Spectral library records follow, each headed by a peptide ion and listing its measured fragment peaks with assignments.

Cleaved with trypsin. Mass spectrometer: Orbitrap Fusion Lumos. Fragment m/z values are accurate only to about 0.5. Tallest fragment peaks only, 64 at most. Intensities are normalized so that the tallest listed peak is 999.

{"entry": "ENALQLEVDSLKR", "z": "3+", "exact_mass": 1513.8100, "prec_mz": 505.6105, "Mz": [157.1, 175.1, 177.1, 185.2, 197.2, 199.1, 214.3, 226.1, 242.2, 243.2, 244.1, 250.2, 252.1, 269.2, 297.2, 309.5, 313.4, 315.1, 354.2, 357.4, 359.3, 365.4, 382.2, 383.3, 401.1, 410.3, 414.9, 416.2, 423.9, 428.6, 451.5, 462.4, 480.5, 488.3, 503.5, 526.7, 535.6, 536.4, 544.5, 556.2, 567.3, 583.6, 601.1, 606.1, 609.1, 618.4, 620.5, 628.1, 636.5, 641.7, 665.5, 693.5, 696.3, 698.8, 699.6, 717.5, 733.5, 781.4, 828.5, 846.5, 959.6, 973.6, 1070.6, 1087.7], "h": [26, 49, 30, 35, 26, 25, 40, 96, 103, 54, 44, 35, 46, 47, 151, 38, 31, 39, 42, 46, 108, 130, 61, 27, 48, 56, 131, 41, 101, 30, 34, 29, 438, 70, 150, 72, 999, 270, 278, 30, 26, 103, 264, 25, 51, 336, 39, 29, 211, 39, 35, 46, 27, 33, 53, 385, 78, 26, 33, 457, 314, 26, 56, 58], "assignment": ["y1-H2O", "y1", "", "", "", "", "", "b2-H2O", "", "", "", "", "", "", "b3-H2O", "", "", "b3", "", "", "y6(2+)", "", "", "", "", "b4-H2O", "y7-H2O(2+)", "", "y7(2+)", "", "", "", "y8(2+)", "", "y4", "", "y9-H2O(2+)", "", "y9(2+)", "b5", "", "", "y10(2+)", "", "", "y5", "", "", "y11(2+)", "", "", "y12(2+)", "", "", "", "y6", "", "b7-NH3", "y7-H2O", "y7", "y8", "", "y9-NH3", "y9"]}
Probability: 0.99

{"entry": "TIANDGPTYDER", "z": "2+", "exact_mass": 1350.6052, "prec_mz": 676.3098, "Mz": [175.2, 187.1, 203.2, 215.1, 230.2, 231.1, 235.1, 248.2, 284.1, 286.2, 301.2, 304.2, 360.2, 419.3, 448.8, 456.3, 474.4, 497.3, 502.3, 515.4, 520.2, 525.3, 533.6, 551.8, 552.8, 560.9, 562.0, 564.1, 570.8, 575.4, 582.4, 594.3, 600.1, 623.5, 626.7, 628.4, 646.3, 649.6, 658.5, 667.9, 684.4, 707.4, 759.5, 780.4, 820.5, 837.4, 847.2, 864.4, 879.5, 896.6, 934.5, 952.5, 962.5, 993.6, 1027.5, 1049.5, 1066.5, 1077.6, 1105.6, 1120.6, 1137.5, 1148.6, 1221.7, 1261.7], "h": [16, 340, 21, 136, 18, 36, 21, 35, 19, 42, 23, 96, 17, 61, 48, 15, 38, 143, 16, 31, 27, 22, 25, 27, 43, 32, 17, 21, 25, 27, 59, 33, 92, 15, 19, 21, 73, 25, 28, 40, 26, 31, 62, 254, 24, 624, 15, 20, 40, 30, 24, 264, 16, 111, 43, 61, 321, 26, 45, 150, 999, 26, 18, 25], "assignment": ["y1", "a2", "", "b2", "", "", "", "", "", "", "", "y2", "", "y3", "", "", "", "b5-H2O", "", "b5", "", "", "", "", "", "", "", "", "", "", "y4", "", "", "", "", "", "", "", "", "", "", "", "", "y6", "", "y7", "", "", "", "", "y8-H2O", "y8", "", "", "", "y9-NH3", "y9", "", "", "y10-NH3", "y10", "", "", ""]}
Probability: 0.99